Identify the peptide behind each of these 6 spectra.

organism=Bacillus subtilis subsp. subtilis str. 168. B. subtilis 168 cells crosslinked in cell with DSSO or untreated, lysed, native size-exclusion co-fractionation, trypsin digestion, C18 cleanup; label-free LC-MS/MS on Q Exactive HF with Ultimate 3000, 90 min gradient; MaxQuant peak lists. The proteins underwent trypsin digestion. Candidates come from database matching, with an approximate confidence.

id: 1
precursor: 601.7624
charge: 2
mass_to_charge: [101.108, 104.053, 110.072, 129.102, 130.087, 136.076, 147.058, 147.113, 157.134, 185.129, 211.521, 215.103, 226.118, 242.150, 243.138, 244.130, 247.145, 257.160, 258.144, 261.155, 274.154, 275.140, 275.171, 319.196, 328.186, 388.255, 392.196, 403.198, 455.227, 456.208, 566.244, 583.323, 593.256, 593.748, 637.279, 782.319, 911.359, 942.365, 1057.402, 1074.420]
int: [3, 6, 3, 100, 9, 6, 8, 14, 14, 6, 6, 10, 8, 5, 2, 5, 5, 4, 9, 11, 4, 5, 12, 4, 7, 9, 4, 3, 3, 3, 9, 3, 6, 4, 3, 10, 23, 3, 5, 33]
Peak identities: 147.113 is y1 +K; 261.155 is y2 +N; 392.196 is y3 +M; 566.244 is y4 +C[+71.0371]; 782.319 is y6 +TD; 911.359 is y7 +E; 1074.420 is y8 +Y; 637.279 is b5; 942.365 is b7 +C[+71.0371]M; 129.102 is y1-H2O; 130.087 is y1-NH3; 244.130 is y2-NH3; 1057.402 is y8-NH3; 274.154 is b2-H2O; 275.140 is b2-NH3; 403.198 is b3-H2O; 101.108 is a1; 593.256 is prec-NH3²⁺; 104.053 is Imm-M; 136.076 is Imm-Y
Proposed sequence: KYETDC[+71.0371]MNK (prob. 0.90)
Protein's organism: Bacillus subtilis

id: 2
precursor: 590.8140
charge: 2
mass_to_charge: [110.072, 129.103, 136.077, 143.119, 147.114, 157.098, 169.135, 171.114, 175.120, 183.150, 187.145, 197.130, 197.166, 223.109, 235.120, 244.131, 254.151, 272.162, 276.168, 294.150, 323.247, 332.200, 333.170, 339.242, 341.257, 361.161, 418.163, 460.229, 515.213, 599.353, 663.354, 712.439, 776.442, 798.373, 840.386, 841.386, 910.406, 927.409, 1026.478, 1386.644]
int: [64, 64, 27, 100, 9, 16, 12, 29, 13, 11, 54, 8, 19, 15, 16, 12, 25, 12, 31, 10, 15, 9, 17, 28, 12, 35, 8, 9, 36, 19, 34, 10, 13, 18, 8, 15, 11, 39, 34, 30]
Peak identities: 418.163 is y3 +HMM; 515.213 is y4 +P; 840.386 is y7 +PVE; 341.257 is b3 +KVL; 323.247 is b3-H2O; 110.072 is Imm-H
Proposed sequence: KVLPVEPHMM (prob. 0.90)
Calculated monoisotopic mass: 1179.6144 Da
Protein's organism: Bacillus subtilis
Stretches of unproven order: K1-L3, P4-E6, H8-M10

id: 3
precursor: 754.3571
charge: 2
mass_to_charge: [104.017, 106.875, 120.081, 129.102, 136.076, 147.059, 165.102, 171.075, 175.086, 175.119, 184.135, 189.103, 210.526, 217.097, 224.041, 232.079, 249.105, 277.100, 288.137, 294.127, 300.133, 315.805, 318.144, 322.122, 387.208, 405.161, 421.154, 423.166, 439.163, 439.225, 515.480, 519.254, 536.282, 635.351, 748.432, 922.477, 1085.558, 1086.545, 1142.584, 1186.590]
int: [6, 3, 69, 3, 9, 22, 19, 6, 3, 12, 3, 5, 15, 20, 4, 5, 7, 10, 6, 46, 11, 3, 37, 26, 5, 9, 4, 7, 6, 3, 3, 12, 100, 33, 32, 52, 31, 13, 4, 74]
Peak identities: 175.119 is y1 +R; 439.225 is y3 +YT; 536.282 is y4 +P; 635.351 is y5 +V; 748.432 is y6 +I; 922.477 is y7 +C[+71.0371]; 1085.558 is y8 +Y; 1186.590 is y9 +T; 322.122 is b2 +FC[+71.0371]; 423.166 is b3 +T; 519.254 is y4-NH3; 405.161 is b3-H2O; 294.127 is a2; 288.137 is internal C[+71.0371]I; 387.208 is internal C[+71.0371]IV; 421.154 is internal C[+71.0371]TY-H2O; 439.163 is internal C[+71.0371]TY; 120.081 is Imm-F; 136.076 is Imm-Y
Proposed sequence: FC[+71.0371]TYC[+71.0371]IVPYTR (prob. 0.90)
Protein's organism: Bacillus subtilis

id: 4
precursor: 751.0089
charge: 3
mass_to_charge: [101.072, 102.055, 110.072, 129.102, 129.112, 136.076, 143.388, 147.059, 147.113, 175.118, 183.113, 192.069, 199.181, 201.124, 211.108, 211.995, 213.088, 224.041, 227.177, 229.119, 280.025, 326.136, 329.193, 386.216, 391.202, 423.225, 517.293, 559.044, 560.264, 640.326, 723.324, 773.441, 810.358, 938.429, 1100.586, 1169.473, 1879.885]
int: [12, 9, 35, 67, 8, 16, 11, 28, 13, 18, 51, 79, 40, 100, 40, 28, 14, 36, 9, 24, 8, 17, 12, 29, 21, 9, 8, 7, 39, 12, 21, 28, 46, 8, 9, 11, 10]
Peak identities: 175.118 is y1 +R; 329.193 is y3 +PG; 386.216 is y4 +G; 560.264 is y5 +C[+71.0371]; 723.324 is y6 +Y; 810.358 is y7 +S; 938.429 is y8 +Q; 1169.473 is y10 +GC[+71.0371]; 229.119 is b2 +EV; 211.108 is b2-H2O; 326.136 is b3-H2O; 102.055 is a1; 201.124 is a2; 213.088 is internal DP; 101.072 is Imm-Q; 136.076 is Imm-Y
Proposed sequence: EVDPDAKVEVGC[+71.0371]QSYC[+71.0371]GPGR (prob. 0.90)
Protein's organism: Bacillus subtilis

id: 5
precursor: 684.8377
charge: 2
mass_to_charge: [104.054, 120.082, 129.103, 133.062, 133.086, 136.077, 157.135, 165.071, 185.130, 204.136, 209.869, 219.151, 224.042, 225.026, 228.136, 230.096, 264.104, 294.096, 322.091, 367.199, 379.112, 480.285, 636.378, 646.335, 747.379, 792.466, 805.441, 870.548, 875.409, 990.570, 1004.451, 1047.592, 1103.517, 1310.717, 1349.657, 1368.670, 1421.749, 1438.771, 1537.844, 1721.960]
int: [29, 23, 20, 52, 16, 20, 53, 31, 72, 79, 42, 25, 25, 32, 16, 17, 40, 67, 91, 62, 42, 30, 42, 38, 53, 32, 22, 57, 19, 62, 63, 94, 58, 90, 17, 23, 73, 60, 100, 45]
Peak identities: 204.136 is y2 +GK; 367.199 is y3 +Y; 480.285 is y4 +L; 636.378 is y6 +GV; 792.466 is y8 +GV; 990.570 is y10 +PT; 1047.592 is y11 +G; 322.091 is b2 +M[+15.9949]C[+71.0371]; 379.112 is b3 +G; 129.103 is y1-H2O; 294.096 is a2; 1368.670 is prec; 104.054 is Imm-M; 136.077 is Imm-Y
Proposed sequence: M[+15.9949]C[+71.0371]GPTGVGVLYGK (prob. 0.90)
Protein's organism: Bacillus subtilis

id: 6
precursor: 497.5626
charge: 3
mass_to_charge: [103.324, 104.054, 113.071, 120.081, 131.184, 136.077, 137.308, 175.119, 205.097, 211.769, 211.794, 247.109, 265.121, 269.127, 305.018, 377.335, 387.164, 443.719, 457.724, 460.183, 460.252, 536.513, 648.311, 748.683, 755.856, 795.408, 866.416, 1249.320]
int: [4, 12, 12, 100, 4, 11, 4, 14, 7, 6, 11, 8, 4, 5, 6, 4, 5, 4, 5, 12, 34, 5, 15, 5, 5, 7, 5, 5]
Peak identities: 175.119 is y1 +R; 460.252 is y4 +GVE; 648.311 is y6 +GM; 866.416 is y8 +AF; 460.183 is b4-H2O; 265.121 is a2; 205.097 is internal GF; 104.054 is Imm-M; 120.081 is Imm-F; 136.077 is Imm-Y
Proposed sequence: EYQGFAFGMGVER (prob. 0.90)
Calculated monoisotopic mass: 1489.6660 Da
Protein's organism: Bacillus subtilis
Stretches of unproven order: E1-F5, A6-F7, G8-M9, G10-E12